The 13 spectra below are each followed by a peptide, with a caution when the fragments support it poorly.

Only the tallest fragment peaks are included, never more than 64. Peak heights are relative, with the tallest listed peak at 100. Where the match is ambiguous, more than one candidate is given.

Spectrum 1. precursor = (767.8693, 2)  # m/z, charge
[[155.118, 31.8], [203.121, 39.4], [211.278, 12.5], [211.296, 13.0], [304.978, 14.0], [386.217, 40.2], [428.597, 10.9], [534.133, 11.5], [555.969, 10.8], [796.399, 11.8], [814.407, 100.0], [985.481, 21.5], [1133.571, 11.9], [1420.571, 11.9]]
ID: VGVMYGNPETTPGGR, probability 0.60
Assignments:
[[155.118, 31.8] ?, [203.121, 39.4] ?, [211.278, 12.5] ?, [211.296, 13.0] ?, [304.978, 14.0] ?, [386.217, 40.2] y4, [428.597, 10.9] ?, [534.133, 11.5] ?, [555.969, 10.8] ?, [796.399, 11.8] y8-H2O, [814.407, 100.0] y8, [985.481, 21.5] y10, [1133.571, 11.9] ?, [1420.571, 11.9] ?]

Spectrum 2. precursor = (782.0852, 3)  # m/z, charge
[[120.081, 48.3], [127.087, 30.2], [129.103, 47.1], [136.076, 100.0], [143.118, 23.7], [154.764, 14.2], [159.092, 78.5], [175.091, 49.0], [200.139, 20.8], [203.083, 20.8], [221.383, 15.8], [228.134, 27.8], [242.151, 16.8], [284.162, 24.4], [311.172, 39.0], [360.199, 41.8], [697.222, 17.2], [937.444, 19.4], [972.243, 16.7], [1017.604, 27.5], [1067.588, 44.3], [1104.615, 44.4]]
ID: none found

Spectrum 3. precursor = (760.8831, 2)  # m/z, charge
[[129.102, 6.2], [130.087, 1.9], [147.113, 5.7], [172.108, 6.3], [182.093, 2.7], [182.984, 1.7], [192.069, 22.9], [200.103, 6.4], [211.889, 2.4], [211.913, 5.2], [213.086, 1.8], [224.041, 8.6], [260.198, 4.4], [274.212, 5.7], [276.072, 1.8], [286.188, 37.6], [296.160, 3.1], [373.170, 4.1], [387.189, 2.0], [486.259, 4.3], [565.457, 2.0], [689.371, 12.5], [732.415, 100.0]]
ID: QAVGDDVAYNVELK, probability 0.60
Assignments:
[[129.102, 6.2] y1-H2O, [130.087, 1.9] y1-NH3, [147.113, 5.7] y1, [172.108, 6.3] a2, [182.093, 2.7] b2-H2O, [182.984, 1.7] ?, [192.069, 22.9] ?, [200.103, 6.4] b2, [211.889, 2.4] ?, [211.913, 5.2] ?, [213.086, 1.8] ?, [224.041, 8.6] ?, [260.198, 4.4] y2, [274.212, 5.7] ?, [276.072, 1.8] ?, [286.188, 37.6] ?, [296.160, 3.1] ?, [373.170, 4.1] ?, [387.189, 2.0] ?, [486.259, 4.3] ?, [565.457, 2.0] ?, [689.371, 12.5] ?, [732.415, 100.0] ?]

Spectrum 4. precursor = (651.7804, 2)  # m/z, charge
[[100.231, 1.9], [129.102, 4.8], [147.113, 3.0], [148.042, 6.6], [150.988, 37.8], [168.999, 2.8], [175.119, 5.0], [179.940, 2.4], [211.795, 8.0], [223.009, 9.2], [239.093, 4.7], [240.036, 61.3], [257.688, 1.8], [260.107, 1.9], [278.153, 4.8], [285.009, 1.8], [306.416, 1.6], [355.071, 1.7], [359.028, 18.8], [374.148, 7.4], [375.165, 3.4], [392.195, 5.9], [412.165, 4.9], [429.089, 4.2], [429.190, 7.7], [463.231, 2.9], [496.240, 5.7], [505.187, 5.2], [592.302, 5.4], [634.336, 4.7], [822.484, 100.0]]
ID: unassigned

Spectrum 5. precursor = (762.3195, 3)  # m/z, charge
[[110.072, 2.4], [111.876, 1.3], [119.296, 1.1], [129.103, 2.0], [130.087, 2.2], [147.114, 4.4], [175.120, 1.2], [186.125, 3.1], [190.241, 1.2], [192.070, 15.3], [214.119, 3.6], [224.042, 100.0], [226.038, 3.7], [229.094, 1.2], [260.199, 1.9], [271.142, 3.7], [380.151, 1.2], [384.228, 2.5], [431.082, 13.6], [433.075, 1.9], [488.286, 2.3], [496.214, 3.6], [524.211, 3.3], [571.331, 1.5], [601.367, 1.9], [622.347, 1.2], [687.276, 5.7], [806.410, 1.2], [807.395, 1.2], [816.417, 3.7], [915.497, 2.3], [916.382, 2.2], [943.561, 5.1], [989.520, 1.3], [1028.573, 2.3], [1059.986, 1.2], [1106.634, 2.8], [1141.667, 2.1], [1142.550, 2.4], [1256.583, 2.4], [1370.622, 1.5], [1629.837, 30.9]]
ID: unknown

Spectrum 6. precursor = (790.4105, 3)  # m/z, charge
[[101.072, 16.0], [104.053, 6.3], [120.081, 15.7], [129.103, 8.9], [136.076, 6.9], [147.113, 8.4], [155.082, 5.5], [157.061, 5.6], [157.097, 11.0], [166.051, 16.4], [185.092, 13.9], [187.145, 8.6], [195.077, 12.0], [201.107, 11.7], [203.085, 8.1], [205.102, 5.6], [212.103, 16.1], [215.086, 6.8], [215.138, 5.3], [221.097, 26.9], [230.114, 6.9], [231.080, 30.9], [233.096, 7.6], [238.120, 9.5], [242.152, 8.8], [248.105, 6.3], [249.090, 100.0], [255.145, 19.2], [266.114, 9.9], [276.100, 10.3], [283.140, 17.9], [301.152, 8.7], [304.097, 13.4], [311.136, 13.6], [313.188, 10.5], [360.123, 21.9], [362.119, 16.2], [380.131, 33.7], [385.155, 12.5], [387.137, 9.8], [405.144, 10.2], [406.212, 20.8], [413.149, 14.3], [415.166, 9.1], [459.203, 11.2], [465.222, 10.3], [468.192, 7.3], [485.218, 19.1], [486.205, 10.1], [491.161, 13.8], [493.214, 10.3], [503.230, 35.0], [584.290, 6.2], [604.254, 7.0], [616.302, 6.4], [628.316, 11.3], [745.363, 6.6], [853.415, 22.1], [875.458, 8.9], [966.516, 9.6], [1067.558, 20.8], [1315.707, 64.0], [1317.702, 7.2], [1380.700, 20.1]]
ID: QTIFSGIQPSGSVTLGNYIGAMK, probability 0.90
Elemental formula: C105H169N27O33S
Precursor mass error: -0.0 ppm
Bonds covered: 7 of 22
Assignments:
[[101.072, 16.0] a1, [104.053, 6.3] imm M, [120.081, 15.7] imm F, [129.103, 8.9] y1-H2O, [136.076, 6.9] imm Y, [147.113, 8.4] y1, [155.082, 5.5] ?, [157.061, 5.6] ?, [157.097, 11.0] ?, [166.051, 16.4] ?, [185.092, 13.9] ?, [187.145, 8.6] ?, [195.077, 12.0] ?, [201.107, 11.7] ?, [203.085, 8.1] ?, [205.102, 5.6] ?, [212.103, 16.1] b2-H2O, [215.086, 6.8] ?, [215.138, 5.3] ?, [221.097, 26.9] ?, [230.114, 6.9] b2, [231.080, 30.9] ?, [233.096, 7.6] ?, [238.120, 9.5] ?, [242.152, 8.8] ?, [248.105, 6.3] ?, [249.090, 100.0] ?, [255.145, 19.2] ?, [266.114, 9.9] ?, [276.100, 10.3] ?, [283.140, 17.9] ?, [301.152, 8.7] ?, [304.097, 13.4] ?, [311.136, 13.6] ?, [313.188, 10.5] ?, [360.123, 21.9] ?, [362.119, 16.2] ?, [380.131, 33.7] ?, [385.155, 12.5] ?, [387.137, 9.8] ?, [405.144, 10.2] ?, [406.212, 20.8] y4, [413.149, 14.3] ?, [415.166, 9.1] ?, [459.203, 11.2] ?, [465.222, 10.3] ?, [468.192, 7.3] ?, [485.218, 19.1] ?, [486.205, 10.1] ?, [491.161, 13.8] ?, [493.214, 10.3] ?, [503.230, 35.0] ?, [584.290, 6.2] ?, [604.254, 7.0] ?, [616.302, 6.4] ?, [628.316, 11.3] ?, [745.363, 6.6] ?, [853.415, 22.1] y8, [875.458, 8.9] b8, [966.516, 9.6] y9, [1067.558, 20.8] y10, [1315.707, 64.0] ?, [1317.702, 7.2] ?, [1380.700, 20.1] ?]

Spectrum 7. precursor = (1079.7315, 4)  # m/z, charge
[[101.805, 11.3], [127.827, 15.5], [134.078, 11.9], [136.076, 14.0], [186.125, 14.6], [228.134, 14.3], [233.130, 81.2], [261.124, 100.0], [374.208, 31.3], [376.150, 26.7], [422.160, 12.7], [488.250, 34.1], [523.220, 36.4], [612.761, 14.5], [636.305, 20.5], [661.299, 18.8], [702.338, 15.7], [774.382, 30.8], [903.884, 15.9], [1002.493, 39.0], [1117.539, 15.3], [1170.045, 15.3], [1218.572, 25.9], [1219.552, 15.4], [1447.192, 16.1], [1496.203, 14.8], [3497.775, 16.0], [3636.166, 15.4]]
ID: FDPYINVDPGTM[Oxidation]SPYQHGEVFVTDDGAETDLDLGHYER, probability 0.60
Assignments:
[[101.805, 11.3] ?, [127.827, 15.5] ?, [134.078, 11.9] ?, [136.076, 14.0] imm Y, [186.125, 14.6] ?, [228.134, 14.3] ?, [233.130, 81.2] ?, [261.124, 100.0] ?, [374.208, 31.3] ?, [376.150, 26.7] int(DPY), [422.160, 12.7] ?, [488.250, 34.1] int(PYIN), [523.220, 36.4] b4, [612.761, 14.5] ?, [636.305, 20.5] b5, [661.299, 18.8] y5, [702.338, 15.7] int(PYINVD), [774.382, 30.8] y6, [903.884, 15.9] y16++, [1002.493, 39.0] y8, [1117.539, 15.3] ?, [1170.045, 15.3] ?, [1218.572, 25.9] y10, [1219.552, 15.4] b11, [1447.192, 16.1] ?, [1496.203, 14.8] ?, [3497.775, 16.0] ?, [3636.166, 15.4] ?]

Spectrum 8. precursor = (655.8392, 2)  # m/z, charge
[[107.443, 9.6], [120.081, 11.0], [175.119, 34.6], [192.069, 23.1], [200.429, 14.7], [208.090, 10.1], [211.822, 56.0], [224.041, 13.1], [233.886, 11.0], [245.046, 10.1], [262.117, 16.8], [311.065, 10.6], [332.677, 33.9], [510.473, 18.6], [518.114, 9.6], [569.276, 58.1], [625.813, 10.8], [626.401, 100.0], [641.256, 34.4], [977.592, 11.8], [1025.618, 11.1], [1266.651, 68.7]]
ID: no peptide assigned

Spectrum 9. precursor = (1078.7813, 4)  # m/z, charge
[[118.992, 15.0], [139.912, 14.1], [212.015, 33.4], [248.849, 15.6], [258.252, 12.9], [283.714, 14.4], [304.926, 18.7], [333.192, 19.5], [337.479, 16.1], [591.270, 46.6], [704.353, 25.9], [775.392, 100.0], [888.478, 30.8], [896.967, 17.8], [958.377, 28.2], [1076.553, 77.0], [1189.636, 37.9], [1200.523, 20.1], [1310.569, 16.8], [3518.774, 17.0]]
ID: TTDVTGIIHLPEGVEMVMPGDNTEMNVELISTIAIEEGTR, probability 0.60
Assignments:
[[118.992, 15.0] ?, [139.912, 14.1] ?, [212.015, 33.4] ?, [248.849, 15.6] ?, [258.252, 12.9] ?, [283.714, 14.4] ?, [304.926, 18.7] ?, [333.192, 19.5] y3, [337.479, 16.1] ?, [591.270, 46.6] y5, [704.353, 25.9] y6, [775.392, 100.0] y7, [888.478, 30.8] y8, [896.967, 17.8] b17++, [958.377, 28.2] ?, [1076.553, 77.0] y10, [1189.636, 37.9] y11, [1200.523, 20.1] ?, [1310.569, 16.8] ?, [3518.774, 17.0] ?]

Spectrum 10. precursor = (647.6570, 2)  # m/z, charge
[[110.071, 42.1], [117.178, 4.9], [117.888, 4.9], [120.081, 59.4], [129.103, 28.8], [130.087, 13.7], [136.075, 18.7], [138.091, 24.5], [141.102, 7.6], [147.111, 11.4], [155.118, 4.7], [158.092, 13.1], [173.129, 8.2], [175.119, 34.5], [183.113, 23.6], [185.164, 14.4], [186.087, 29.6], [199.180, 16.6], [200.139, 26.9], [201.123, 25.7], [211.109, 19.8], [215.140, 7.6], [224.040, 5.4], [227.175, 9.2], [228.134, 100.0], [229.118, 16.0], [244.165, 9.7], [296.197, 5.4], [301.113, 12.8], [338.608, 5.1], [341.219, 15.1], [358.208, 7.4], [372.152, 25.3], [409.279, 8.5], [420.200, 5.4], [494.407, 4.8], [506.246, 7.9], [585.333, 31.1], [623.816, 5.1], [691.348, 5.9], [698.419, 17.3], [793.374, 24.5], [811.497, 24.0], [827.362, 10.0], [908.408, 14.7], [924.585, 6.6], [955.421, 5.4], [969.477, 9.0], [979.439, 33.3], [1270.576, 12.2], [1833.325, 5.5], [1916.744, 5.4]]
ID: no peptide assigned

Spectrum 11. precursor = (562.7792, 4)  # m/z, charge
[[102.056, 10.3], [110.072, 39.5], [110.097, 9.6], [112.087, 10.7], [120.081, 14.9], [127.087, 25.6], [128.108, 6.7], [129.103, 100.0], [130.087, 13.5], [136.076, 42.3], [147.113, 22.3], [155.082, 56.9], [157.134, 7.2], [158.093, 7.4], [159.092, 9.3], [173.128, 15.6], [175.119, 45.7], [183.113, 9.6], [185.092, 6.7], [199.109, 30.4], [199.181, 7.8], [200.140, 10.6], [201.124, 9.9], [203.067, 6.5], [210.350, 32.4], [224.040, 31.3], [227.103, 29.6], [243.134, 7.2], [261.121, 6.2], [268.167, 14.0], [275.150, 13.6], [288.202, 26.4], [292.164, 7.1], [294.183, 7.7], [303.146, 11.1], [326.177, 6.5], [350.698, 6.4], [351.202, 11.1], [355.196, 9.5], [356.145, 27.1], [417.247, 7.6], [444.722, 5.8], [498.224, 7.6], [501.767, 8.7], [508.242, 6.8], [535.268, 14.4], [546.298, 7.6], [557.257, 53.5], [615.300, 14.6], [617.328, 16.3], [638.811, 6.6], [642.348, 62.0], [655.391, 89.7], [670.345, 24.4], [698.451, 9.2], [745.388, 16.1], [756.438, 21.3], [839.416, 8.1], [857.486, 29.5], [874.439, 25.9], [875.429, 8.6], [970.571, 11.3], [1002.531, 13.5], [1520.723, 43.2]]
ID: unassigned

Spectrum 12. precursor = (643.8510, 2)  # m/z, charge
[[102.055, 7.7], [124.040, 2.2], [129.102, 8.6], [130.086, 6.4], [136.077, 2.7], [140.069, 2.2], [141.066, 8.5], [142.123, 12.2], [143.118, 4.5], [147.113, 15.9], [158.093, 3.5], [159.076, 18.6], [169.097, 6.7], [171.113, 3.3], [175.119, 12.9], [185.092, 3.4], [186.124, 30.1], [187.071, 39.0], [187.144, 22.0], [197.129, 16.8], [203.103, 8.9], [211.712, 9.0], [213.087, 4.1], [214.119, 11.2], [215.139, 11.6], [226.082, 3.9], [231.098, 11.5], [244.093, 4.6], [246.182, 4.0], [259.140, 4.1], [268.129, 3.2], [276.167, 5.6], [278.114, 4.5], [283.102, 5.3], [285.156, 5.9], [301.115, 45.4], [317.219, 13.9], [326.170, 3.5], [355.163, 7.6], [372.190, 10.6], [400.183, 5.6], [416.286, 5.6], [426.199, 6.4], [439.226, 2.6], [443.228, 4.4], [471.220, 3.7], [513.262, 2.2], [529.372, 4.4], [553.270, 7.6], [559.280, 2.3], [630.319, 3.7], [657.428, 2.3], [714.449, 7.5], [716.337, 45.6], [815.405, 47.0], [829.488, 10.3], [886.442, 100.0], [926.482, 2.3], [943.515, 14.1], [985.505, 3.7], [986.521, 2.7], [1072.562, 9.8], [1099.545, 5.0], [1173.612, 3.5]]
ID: none found

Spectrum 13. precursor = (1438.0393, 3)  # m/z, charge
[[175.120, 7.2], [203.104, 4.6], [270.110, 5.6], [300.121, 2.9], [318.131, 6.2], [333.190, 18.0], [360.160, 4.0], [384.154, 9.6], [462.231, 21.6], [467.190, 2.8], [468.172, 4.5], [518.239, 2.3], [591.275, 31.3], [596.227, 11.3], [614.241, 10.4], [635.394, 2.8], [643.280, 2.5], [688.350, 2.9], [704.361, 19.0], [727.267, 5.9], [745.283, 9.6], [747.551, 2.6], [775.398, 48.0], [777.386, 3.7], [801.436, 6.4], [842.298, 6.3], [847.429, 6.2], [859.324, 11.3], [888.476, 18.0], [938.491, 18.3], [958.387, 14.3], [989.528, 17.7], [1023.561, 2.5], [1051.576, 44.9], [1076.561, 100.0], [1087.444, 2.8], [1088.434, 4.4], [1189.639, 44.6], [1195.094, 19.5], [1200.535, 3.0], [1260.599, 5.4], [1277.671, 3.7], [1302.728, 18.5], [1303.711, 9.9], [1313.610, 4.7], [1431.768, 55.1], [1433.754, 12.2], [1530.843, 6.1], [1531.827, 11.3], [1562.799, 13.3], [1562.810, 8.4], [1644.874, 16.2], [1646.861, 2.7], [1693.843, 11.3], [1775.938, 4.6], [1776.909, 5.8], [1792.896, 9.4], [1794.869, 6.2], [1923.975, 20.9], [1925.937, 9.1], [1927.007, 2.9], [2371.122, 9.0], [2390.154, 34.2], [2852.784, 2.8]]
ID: TTDVTGIIHLPEGVEMVMPGDNTEMNVELISTIAIEEGTR, probability 0.99
Elemental formula: C183H303N47O66S3
Precursor mass error: +0.0 ppm
Bonds covered: 28 of 39
Assignments:
[[175.120, 7.2] y1, [203.104, 4.6] b2, [270.110, 5.6] int(PGD), [300.121, 2.9] b3-H2O, [318.131, 6.2] b3, [333.190, 18.0] y3, [360.160, 4.0] int(VEM), [384.154, 9.6] int(PGDN), [462.231, 21.6] y4, [467.190, 2.8] ?, [468.172, 4.5] ?, [518.239, 2.3] b5, [591.275, 31.3] y5, [596.227, 11.3] ?, [614.241, 10.4] int(PGDNTE), [635.394, 2.8] ?, [643.280, 2.5] int(PEGVEM), [688.350, 2.9] b7, [704.361, 19.0] y6, [727.267, 5.9] ?, [745.283, 9.6] ?, [747.551, 2.6] ?, [775.398, 48.0] y7, [777.386, 3.7] ?, [801.436, 6.4] b8, [842.298, 6.3] ?, [847.429, 6.2] b16++, [859.324, 11.3] ?, [888.476, 18.0] y8, [938.491, 18.3] b9, [958.387, 14.3] ?, [989.528, 17.7] y9, [1023.561, 2.5] ?, [1051.576, 44.9] b10, [1076.561, 100.0] y10, [1087.444, 2.8] ?, [1088.434, 4.4] ?, [1189.639, 44.6] y11, [1195.094, 19.5] y22++, [1200.535, 3.0] ?, [1260.599, 5.4] y23++, [1277.671, 3.7] b12, [1302.728, 18.5] y12, [1303.711, 9.9] ?, [1313.610, 4.7] ?, [1431.768, 55.1] y13, [1433.754, 12.2] b14, [1530.843, 6.1] y14, [1531.827, 11.3] ?, [1562.799, 13.3] ?, [1562.810, 8.4] b15, [1644.874, 16.2] y15, [1646.861, 2.7] ?, [1693.843, 11.3] b16, [1775.938, 4.6] y16, [1776.909, 5.8] ?, [1792.896, 9.4] b17, [1794.869, 6.2] ?, [1923.975, 20.9] b18, [1925.937, 9.1] b36++, [1927.007, 2.9] ?, [2371.122, 9.0] y22-H2O, [2390.154, 34.2] b23-H2O, [2852.784, 2.8] ?]

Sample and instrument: Taxonomy: Bacillus subtilis subsp. subtilis str. 168. The peptides come from proteins digested with trypsin. These spectra were measured on Q Exactive.